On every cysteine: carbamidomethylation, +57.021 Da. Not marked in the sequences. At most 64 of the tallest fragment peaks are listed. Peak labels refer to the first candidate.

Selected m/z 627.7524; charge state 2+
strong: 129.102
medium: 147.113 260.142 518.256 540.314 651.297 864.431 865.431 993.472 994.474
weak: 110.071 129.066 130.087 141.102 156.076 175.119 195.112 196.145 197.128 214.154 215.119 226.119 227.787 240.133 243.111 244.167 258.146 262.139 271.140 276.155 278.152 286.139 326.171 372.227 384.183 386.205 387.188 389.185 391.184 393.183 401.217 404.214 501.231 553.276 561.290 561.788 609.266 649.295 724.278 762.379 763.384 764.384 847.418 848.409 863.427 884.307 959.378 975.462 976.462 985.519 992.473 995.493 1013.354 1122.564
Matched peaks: 147.11 (y1 +K), 278.15 (y2 +M), 393.18 (y3 +D), 609.27 (y5 +SE), 724.28 (y6 +D), 884.31 (y7 +C), 1013.35 (y8 +E), 129.10 (y1-H2O), 130.09 (y1-NH3), 260.14 (y2-H2O), 214.15 (a2)
Best hit: QIECDSEDMK - probable
Modifications: only the fixed ones | Calculated mass: 1253.4904 Da | Precursor mass error: -0.1 ppm | Share of listed intensity explained: 36% | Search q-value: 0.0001 | From protein: THO complex subunit 1 (Thoc1, Q8R3N6) | Protein's organism: Mus musculus

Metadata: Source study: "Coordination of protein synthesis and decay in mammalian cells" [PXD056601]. Sampled organism(s): Mus musculus. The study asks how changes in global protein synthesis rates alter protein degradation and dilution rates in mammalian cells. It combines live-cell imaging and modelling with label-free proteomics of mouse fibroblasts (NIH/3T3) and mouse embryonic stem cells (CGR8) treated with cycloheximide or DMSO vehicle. Proteolysis was carried out with trypsin. Instrument used: Orbitrap Exploris 480. Fragmentation used: HCD.